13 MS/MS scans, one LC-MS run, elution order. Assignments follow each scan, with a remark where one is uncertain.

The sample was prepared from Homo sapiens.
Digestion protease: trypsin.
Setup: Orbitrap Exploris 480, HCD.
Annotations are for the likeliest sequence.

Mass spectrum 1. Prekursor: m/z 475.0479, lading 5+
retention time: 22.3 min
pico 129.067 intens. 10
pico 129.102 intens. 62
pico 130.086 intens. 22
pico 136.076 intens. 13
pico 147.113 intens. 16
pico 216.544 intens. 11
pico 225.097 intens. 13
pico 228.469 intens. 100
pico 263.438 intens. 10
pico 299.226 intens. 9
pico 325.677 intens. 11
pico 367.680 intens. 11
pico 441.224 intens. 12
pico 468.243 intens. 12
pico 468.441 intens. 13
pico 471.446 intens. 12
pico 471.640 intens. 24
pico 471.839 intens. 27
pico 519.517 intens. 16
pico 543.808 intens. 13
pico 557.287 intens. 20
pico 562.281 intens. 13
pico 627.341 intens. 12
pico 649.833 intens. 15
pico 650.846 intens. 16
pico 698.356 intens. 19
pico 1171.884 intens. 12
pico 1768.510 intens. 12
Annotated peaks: no ion series assigned
Possible sequences: unknown
Measured neutral mass: 2370.203 Da

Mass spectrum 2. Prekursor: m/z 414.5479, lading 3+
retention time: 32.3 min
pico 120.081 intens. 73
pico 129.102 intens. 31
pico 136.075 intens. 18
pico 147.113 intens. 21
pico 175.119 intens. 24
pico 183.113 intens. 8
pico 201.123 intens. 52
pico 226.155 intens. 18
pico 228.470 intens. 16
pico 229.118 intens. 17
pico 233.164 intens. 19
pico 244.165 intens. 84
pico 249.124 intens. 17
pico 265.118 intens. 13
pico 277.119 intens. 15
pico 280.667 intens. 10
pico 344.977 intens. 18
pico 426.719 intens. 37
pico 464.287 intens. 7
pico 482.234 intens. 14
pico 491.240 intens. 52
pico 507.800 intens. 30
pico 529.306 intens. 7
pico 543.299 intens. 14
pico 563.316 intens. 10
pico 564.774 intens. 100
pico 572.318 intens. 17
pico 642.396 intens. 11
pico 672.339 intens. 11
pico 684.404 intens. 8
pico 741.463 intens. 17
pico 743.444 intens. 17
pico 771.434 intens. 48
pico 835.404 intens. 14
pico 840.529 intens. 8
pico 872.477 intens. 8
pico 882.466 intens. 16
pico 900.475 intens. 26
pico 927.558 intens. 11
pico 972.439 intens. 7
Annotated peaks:
y1+: 175.119
y4++: 280.667
y6++: 426.719
y7++: 491.240
y8++: 564.774
y4-NH3+: 543.299
y5-NH3+: 672.339
y6-NH3+: 835.404
y7-H2O++: 482.234
a2+: 233.164
int. FE-CO: 249.124
int. FE: 277.119
imm(F): 120.081
imm(Y): 136.075
Possible sequences: {"IFEYETQRR": "99%"}
Precursor mass error: +1.5 ppm; Species: Homo sapiens; Measured neutral mass: 1240.622 Da
Apparently also in the isolation window: VESSVVRIEPK [z=3] - y1+ 147.113, b2+ 229.118, y2+ 244.165, y5+ 642.396, y6+ 741.463, y7+ 840.529, y8+ 927.558

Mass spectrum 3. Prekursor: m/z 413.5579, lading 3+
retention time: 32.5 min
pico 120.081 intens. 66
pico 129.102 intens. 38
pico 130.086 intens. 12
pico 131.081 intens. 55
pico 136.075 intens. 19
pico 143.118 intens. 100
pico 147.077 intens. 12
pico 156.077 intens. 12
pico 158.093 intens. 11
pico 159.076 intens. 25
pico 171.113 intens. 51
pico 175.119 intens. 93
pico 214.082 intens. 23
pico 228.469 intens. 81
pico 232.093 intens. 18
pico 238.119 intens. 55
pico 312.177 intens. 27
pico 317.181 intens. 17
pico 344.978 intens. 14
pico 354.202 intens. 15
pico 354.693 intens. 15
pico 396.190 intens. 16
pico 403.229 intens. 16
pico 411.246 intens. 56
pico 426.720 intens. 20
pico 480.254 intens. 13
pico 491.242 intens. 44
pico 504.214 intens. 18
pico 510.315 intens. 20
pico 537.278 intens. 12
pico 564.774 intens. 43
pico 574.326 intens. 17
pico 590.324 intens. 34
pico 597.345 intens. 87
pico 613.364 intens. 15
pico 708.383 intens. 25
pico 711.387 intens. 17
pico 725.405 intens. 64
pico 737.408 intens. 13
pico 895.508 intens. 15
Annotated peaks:
y1+: 175.119
y6+: 574.326
y7+: 711.387
y9+: 895.508
b2+: 159.076
y1-NH3+: 158.093
a2+: 131.081
Possible sequences: {"SAAGGALHSLAGAR": "90%"}
Precursor mass error: -0.7 ppm; Species: Homo sapiens; Measured neutral mass: 1237.652 Da

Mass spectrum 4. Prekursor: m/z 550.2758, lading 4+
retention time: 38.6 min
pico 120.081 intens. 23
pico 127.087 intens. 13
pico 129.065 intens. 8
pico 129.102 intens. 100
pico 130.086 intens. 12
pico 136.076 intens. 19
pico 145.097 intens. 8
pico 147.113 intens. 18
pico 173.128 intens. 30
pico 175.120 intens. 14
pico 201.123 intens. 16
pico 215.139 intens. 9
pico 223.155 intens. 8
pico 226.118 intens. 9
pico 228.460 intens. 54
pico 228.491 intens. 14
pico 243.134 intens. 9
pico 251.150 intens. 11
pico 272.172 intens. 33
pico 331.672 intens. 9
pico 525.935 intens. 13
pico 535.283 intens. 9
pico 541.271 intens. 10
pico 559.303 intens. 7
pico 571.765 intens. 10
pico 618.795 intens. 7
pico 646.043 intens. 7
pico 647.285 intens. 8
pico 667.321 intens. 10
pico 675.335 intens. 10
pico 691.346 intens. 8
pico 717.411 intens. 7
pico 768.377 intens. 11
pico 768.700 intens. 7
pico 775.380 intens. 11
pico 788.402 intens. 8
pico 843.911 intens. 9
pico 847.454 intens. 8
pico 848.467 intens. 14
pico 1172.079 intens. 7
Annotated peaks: no ion series assigned
Possible sequences: no confident match
Measured neutral mass: 2197.074 Da

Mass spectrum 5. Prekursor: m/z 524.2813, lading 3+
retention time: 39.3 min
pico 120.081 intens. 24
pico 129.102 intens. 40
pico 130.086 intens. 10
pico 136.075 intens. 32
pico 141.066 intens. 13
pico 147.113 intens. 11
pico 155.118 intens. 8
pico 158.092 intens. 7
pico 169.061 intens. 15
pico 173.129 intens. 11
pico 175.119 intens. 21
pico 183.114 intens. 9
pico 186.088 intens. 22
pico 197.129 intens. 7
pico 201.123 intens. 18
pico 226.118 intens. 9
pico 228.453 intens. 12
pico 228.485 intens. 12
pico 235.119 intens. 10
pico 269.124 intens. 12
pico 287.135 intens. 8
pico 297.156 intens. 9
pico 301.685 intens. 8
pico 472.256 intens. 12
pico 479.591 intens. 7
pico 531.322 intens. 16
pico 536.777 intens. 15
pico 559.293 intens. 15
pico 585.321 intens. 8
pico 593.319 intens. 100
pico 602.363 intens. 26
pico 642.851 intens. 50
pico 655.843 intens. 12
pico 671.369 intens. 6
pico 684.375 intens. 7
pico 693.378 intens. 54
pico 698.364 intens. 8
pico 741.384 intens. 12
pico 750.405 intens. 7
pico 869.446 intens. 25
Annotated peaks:
y1+: 175.119
y5+: 559.293
y8++: 472.256
y9++: 536.777
y10++: 593.319
y11++: 642.851
y12++: 693.378
y13++: 750.405
b2+: 186.088
b3+: 287.135
y12-H2O++: 684.375
b2-NH3+: 169.061
b3-H2O+: 269.124
a2+: 158.092
int. TV-CO: 173.129
int. TV-H2O: 183.114
int. TV: 201.123
Possible sequences: {"ANTVLERVEGAQQR": "99%"}
Precursor mass error: -0.2 ppm; Species: Homo sapiens; Measured neutral mass: 1569.822 Da
Apparently also in the isolation window: DLDRIAGQVAAANKK [z=3] - y1+ 147.113, y5+ 531.322, y6+ 602.363, b7+ 741.384, b8+ 869.446

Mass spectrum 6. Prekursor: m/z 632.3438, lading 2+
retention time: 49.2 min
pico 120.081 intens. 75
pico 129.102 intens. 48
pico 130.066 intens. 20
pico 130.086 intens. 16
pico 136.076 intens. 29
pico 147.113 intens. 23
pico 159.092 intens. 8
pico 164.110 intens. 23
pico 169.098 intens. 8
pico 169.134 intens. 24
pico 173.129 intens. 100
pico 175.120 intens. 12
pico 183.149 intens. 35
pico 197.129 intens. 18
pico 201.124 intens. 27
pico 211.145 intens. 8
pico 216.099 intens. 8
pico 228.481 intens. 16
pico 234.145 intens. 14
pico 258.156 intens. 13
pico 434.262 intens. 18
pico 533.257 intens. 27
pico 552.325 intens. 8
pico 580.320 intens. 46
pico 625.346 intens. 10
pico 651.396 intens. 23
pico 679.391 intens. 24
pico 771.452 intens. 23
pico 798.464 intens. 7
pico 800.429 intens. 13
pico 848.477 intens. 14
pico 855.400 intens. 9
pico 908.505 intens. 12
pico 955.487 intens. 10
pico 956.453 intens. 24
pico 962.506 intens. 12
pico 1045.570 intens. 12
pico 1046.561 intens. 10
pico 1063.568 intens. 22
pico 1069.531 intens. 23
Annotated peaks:
y1+: 147.113
y2+: 234.145
y4+: 434.262
y8+: 848.477
y10+: 1063.568
b2+: 201.124
y1-H2O+: 129.102
y1-NH3+: 130.086
y11-NH3++: 580.320
a2+: 173.129
Possible sequences: {"SITNSDIVSISK": "99%"}
Precursor mass error: +1.0 ppm; Species: Homo sapiens; Measured neutral mass: 1262.673 Da

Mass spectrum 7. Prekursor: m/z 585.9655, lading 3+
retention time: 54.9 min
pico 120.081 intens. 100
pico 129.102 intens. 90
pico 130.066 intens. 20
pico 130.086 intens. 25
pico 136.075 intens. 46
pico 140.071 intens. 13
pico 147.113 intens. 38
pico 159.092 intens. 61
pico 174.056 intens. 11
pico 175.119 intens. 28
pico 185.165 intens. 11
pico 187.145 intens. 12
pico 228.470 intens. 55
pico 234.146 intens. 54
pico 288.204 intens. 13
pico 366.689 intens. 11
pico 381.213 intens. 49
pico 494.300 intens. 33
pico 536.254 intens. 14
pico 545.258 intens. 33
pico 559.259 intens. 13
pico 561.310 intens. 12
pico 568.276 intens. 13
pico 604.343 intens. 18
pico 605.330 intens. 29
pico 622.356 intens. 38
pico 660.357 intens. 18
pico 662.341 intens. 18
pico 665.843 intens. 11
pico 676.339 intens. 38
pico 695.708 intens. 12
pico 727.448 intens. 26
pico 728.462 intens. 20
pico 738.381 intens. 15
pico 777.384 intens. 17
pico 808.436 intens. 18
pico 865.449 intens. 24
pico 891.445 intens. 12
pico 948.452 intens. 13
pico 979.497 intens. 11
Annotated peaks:
y1+: 147.113
y2+: 234.146
y3+: 381.213
y4+: 494.300
y5+: 622.356
y6+: 808.436
y7+: 865.449
y8+: 979.497
b4+: 561.310
b5+: 676.339
b6+: 777.384
b7+: 891.445
b8+: 948.452
y1-H2O+: 129.102
y1-NH3+: 130.086
y5-H2O+: 604.343
y5-NH3+: 605.330
b9-NH3++: 559.259
imm(F): 120.081
imm(W): 159.092
Possible sequences: {"RKEFDTNGWQLFSK": "99%"}
Precursor mass error: +0.4 ppm; Species: Homo sapiens; Measured neutral mass: 1754.875 Da

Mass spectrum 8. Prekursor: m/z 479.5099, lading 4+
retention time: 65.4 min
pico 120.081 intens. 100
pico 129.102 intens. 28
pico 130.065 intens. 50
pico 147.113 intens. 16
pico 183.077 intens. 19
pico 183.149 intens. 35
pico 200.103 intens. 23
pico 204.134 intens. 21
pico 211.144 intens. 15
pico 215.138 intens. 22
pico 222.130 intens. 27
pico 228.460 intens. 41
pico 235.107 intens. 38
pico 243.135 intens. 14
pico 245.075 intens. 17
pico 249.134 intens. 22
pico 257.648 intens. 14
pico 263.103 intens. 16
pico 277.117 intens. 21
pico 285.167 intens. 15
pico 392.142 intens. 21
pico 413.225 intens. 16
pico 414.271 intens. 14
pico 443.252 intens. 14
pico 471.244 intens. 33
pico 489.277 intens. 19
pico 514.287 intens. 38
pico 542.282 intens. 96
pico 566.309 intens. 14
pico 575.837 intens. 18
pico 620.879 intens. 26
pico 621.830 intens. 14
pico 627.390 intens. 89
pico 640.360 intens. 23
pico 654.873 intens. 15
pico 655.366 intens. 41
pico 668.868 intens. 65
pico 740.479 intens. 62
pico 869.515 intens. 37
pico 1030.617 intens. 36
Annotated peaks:
y1+: 147.113
y2+: 204.134
y4+: 414.271
y6+: 627.390
y7+: 740.479
y8+: 869.515
y10++: 566.309
b2+: 285.167
b3+: 471.244
b4+: 542.282
b5+: 655.366
y1-H2O+: 129.102
y11-H2O++: 621.830
a3+: 443.252
a4+: 514.287
int. PL-CO: 183.149
int. PL: 211.144
int. LE-CO: 215.138
int. DF-CO: 235.107
int. LE: 243.135
int. ED: 245.075
int. DF: 263.103
int. FE: 277.117
int. EDF: 392.142
imm(F): 120.081
Possible sequences: {"RQWALEDFEIGRPLGK": "99%"}
Precursor mass error: -0.4 ppm; Species: Homo sapiens; Measured neutral mass: 1914.010 Da

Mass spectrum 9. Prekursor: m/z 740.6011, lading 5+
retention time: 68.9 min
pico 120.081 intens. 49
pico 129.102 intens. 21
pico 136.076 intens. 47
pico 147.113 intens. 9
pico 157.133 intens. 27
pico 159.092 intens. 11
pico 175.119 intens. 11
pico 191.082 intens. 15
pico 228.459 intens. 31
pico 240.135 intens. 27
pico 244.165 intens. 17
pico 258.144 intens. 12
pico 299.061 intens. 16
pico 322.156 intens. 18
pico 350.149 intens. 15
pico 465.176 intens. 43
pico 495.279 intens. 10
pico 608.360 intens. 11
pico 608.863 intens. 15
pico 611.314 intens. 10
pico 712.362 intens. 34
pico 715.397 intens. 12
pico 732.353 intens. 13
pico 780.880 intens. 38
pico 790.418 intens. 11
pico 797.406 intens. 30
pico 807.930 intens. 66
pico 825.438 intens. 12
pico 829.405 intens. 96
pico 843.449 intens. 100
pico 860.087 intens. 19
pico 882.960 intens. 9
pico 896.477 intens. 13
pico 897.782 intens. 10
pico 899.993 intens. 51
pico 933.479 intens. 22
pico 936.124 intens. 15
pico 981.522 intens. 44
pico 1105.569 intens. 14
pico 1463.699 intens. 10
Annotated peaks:
y1+: 147.113
y2+: 244.165
y14++: 825.438
b10++: 495.279
b12++: 608.360
y1-H2O+: 129.102
a2+: 157.133
imm(F): 120.081
b12++ isotope: 608.863
Possible sequences: {"AIKGPHLANSILFQSSGLTNGIIEEKDIHEELPK": "60%"}
Measured neutral mass: 3697.969 Da

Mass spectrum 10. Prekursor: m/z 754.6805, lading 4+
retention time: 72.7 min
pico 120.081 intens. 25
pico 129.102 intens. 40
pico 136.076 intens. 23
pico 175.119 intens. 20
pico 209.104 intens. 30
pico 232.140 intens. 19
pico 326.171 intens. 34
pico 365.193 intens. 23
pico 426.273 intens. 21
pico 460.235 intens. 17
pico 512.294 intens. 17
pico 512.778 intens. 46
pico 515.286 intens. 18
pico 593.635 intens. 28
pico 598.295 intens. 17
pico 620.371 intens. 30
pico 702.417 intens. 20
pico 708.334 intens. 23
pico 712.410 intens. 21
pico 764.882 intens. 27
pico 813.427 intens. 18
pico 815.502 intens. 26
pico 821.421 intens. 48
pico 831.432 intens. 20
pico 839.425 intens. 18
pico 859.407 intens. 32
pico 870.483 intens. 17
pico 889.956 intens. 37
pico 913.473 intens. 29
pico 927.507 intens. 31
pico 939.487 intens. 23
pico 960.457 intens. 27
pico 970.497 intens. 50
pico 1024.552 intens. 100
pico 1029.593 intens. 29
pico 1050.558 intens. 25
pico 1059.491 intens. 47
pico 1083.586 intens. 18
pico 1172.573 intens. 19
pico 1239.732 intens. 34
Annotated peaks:
y6+: 702.417
y7+: 815.502
y9+: 1029.593
y11+: 1239.732
y11++: 620.371
b3+: 365.193
b10+: 1050.558
y1-H2O+: 129.102
Possible sequences: {"VQHITDATLAIVKGETVPLDVLQIKGEK": "60%"}
Measured neutral mass: 3014.693 Da

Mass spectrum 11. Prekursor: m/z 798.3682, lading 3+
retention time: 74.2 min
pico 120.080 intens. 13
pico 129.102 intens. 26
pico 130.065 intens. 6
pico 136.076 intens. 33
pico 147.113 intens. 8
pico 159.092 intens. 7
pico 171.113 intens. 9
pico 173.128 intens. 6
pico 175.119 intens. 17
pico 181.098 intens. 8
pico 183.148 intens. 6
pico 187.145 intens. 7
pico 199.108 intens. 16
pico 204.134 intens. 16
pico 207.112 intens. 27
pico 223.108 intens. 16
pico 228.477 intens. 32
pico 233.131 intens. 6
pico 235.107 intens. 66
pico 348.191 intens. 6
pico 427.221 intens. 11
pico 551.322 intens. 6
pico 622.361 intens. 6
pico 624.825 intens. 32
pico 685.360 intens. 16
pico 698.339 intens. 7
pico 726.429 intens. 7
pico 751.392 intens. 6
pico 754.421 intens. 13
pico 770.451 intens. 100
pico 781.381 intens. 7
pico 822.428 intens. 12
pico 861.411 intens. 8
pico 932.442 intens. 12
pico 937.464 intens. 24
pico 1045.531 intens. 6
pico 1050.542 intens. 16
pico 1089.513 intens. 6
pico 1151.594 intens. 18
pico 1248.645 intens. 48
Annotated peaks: no ion series assigned
Possible sequences: none found
Measured neutral mass: 2392.083 Da
Several fragments fit a peptide of similar m/z: YAIPTIDAEAYAIGK [z=2] - y1+ 147.113, y2+ 204.134, b2+ 235.107, b3+ 348.191, y5+ 551.322, y9+ 937.464, y10+ 1050.542, y11+ 1151.594, y12+ 1248.645

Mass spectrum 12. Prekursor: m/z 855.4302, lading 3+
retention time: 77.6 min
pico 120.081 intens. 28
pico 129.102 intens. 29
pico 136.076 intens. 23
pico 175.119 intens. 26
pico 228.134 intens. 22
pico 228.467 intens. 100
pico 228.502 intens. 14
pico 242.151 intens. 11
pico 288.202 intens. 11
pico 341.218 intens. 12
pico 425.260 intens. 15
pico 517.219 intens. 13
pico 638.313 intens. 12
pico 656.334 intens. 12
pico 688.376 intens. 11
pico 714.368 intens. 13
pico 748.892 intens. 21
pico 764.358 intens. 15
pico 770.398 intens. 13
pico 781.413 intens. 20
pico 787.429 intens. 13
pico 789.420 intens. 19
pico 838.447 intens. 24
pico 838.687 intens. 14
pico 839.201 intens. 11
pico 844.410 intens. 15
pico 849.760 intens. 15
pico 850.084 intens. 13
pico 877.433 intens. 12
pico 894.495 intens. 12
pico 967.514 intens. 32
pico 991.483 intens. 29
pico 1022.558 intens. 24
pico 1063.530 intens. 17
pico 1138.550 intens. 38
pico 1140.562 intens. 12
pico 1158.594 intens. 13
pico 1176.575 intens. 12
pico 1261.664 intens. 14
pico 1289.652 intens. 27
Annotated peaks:
y1+: 175.119
y2+: 288.202
y6+: 764.358
y7+: 877.433
y8+: 991.483
y9+: 1138.550
y10++: 638.313
b8+: 770.398
b12+: 1176.575
b13+: 1289.652
b16++: 844.410
b12-H2O+: 1158.594
a13+: 1261.664
prec-NH3+++: 849.760
imm(F): 120.081
imm(Y): 136.076
Possible sequences: {"GSAGPMRLYVGSLHFNITEDMLR": "90%"}
Precursor mass error: +0.5 ppm; Species: Homo sapiens; Measured neutral mass: 2563.269 Da

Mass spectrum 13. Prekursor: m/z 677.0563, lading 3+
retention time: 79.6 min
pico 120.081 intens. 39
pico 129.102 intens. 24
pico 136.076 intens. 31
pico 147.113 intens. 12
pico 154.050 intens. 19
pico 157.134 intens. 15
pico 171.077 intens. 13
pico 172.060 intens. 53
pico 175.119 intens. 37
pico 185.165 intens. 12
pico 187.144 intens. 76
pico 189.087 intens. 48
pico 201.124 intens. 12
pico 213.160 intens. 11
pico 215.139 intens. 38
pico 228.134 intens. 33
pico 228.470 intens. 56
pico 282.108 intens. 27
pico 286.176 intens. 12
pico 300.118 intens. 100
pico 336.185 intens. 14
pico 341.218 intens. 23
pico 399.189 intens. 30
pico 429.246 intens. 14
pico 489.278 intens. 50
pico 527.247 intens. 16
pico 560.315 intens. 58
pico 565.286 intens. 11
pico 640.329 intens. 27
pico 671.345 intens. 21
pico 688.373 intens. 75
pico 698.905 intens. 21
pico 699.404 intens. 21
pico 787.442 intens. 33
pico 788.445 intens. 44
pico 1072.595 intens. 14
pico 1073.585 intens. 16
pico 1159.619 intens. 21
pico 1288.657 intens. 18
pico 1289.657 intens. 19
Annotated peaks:
y1+: 147.113
y4+: 429.246
y9+: 1073.585
y12++: 698.905
b2+: 215.139
b3+: 286.176
y1-H2O+: 129.102
a2+: 187.144
imm(F): 120.081
y12++ isotope: 699.404
Possible sequences: {"TLAFSIPILM[+15.9949]QLKQPANK": "90%"}
Precursor mass error: +1.4 ppm; Species: Homo sapiens; Measured neutral mass: 2028.147 Da